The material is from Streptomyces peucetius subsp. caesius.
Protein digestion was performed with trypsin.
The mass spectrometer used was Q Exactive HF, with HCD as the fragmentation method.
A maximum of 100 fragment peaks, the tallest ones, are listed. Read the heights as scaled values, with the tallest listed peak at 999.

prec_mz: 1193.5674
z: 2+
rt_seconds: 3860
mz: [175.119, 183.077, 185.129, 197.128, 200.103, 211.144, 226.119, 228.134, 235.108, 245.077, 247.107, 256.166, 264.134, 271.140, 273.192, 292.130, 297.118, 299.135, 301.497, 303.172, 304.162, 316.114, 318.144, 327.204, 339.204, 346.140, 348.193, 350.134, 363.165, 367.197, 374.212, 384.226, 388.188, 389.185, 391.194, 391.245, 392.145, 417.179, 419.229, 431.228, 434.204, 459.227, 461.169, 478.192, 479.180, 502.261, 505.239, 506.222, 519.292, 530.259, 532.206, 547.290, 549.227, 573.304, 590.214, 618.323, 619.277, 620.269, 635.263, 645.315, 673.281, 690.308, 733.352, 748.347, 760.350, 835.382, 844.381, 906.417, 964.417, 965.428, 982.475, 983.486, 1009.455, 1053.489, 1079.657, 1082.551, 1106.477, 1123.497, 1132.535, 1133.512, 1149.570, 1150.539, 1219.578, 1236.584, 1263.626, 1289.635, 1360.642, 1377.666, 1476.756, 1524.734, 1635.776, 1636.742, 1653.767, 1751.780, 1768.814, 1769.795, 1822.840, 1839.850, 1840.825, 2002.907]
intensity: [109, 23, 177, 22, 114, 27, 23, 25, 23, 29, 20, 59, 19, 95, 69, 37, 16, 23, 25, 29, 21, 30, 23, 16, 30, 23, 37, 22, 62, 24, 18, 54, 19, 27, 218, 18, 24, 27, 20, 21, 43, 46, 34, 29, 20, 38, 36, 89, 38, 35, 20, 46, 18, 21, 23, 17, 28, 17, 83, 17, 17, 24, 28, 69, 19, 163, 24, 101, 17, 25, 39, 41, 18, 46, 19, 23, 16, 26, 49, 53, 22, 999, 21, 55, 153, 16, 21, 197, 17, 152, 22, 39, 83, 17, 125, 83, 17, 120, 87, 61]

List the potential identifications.
LAAQYADEFNLPFASIEDSER (0.99)

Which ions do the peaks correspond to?
| m/z | ion |
|---|---|
| 1150.539 | y10 |
| 391.194 | y3 |
| 1377.666 | y12 |
| 185.129 | b2 |
| 835.382 | y7 |
| 1263.626 | y11 |
| 1524.734 | y13 |
| 1768.814 | y15 |
| 1839.850 | y16 |
| 200.103 | int. AQ |
| 175.119 | y1 |
| 906.417 | y8 |
| 271.140 | int. AAQ |
| 506.222 | y4 |
| 635.263 | y5 |
| 1653.767 | y14 |
| 748.347 | y6 |
| 363.165 | int. AQY |
| 2002.907 | y17 |
| 256.166 | b3 |
| 1236.584 | b11 |
| 384.226 | b4 |
| 1133.512 | y10-NH3 |
| 1132.535 | y10-H2O |
| 547.290 | b5 |
| 1053.489 | y9 |
| 434.204 | int. AAQY |
| 1636.742 | y14-NH3 |
| 519.292 | a5 |
| 292.130 | int. QY |
| 530.259 | b5-NH3 |
| 316.114 | int. ADE |
| 245.077 | int. DE |
| 478.192 | int. QYAD |
| 733.352 | b7 |
| 211.144 | int. LP |
| 1123.497 | b10 |
| 228.134 | int. NL |
| 367.197 | b4-NH3 |
| 392.145 | int. DEF |
| 844.381 | b8-H2O |
| 235.108 | int. YA |
| 350.134 | int. YAD |
| 1635.776 | y14-H2O |
| 304.162 | y2 |
| 1360.642 | y12-NH3 |
| 1219.578 | b11-NH3 |
| 419.229 | int. FASI |
| 479.180 | int. YADE |
| 264.134 | int. QY-CO |
| 1009.455 | b9 |
| 1751.780 | y15-NH3 |
| 618.323 | b6 |
| 1106.477 | b10-NH3 |